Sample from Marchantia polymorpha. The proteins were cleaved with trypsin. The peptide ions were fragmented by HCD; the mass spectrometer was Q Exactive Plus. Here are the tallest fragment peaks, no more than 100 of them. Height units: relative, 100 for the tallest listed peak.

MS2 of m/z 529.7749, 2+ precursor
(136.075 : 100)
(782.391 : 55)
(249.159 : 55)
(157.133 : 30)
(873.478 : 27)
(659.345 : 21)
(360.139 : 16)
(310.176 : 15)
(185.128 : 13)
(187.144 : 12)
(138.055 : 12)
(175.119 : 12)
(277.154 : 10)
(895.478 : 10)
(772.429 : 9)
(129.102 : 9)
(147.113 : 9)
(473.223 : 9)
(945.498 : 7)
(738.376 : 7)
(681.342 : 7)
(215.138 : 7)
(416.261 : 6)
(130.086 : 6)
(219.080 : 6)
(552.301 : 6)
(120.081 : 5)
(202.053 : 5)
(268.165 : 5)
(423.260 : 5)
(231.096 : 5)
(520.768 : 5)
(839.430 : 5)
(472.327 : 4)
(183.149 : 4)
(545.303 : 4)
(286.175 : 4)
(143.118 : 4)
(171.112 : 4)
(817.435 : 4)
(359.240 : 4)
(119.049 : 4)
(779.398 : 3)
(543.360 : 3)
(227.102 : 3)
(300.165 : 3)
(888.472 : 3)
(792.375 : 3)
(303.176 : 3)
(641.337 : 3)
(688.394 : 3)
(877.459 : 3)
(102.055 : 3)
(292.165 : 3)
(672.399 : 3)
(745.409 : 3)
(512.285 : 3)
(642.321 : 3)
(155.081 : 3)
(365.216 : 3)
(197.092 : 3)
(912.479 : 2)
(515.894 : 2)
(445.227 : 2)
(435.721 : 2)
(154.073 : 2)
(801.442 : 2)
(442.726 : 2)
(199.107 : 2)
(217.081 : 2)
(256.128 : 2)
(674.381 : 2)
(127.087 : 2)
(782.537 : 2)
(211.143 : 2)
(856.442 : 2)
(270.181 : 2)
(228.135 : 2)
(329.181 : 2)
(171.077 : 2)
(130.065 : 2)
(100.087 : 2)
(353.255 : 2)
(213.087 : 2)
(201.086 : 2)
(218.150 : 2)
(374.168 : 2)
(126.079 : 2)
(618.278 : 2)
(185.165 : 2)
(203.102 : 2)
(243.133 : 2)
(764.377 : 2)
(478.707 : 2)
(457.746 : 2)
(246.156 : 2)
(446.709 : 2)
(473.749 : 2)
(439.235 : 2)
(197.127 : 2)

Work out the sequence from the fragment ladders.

Precursor: m/z 529.7749; charge: 2+; neutral mass: 1057.535 Da.

y series from the C-terminal end, starting value H2O + H+ (19.018):
y1 147.113: +128.095 = K
y2 310.176: +163.063 = Y
y3 423.260: +113.084 = L/I
y4 552.301: +129.041 = E
y5 681.342: +129.041 = E
y6 782.391: +101.049 = T
y7 895.478: +113.087 = L/I
From the final y ion to the full peptide (MH+): 163.06 = Y

Match: YLTEEIYK, calculated mass 1057.533 Da. Caveat: nothing in these steps tells L from I.

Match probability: 0.99
Peak labels:
m/z 102.055: imm. E
m/z 129.102: y1-18
m/z 130.086: y1-17
m/z 136.075: imm. Y
m/z 147.113: y1
m/z 187.144: int LT-28
m/z 197.127: int LT-18
m/z 203.102: int TE-28
m/z 213.087: int TE-18
m/z 215.138: int LT
m/z 231.096: int TE
m/z 243.133: int EI
m/z 249.159: a2
m/z 277.154: b2
m/z 292.165: y2-18
m/z 310.176: y2
m/z 360.139: int TEE
m/z 423.260: y3
m/z 439.235: y7-18(2+)
m/z 473.223: int LTEE
m/z 520.768: precursor-18(2+)
m/z 552.301: y4
m/z 618.278: b5-18
m/z 681.342: y5
m/z 764.377: y6-18
m/z 782.391: y6
m/z 877.459: y7-18
m/z 895.478: y7
Probable co-eluting peptide: AITLNEIQR (2+), giving y1 175.119, b2 185.128, b3 286.175, y2 303.176, y3 416.261, y4 545.303, y5 659.345, y6 772.429, y7 873.478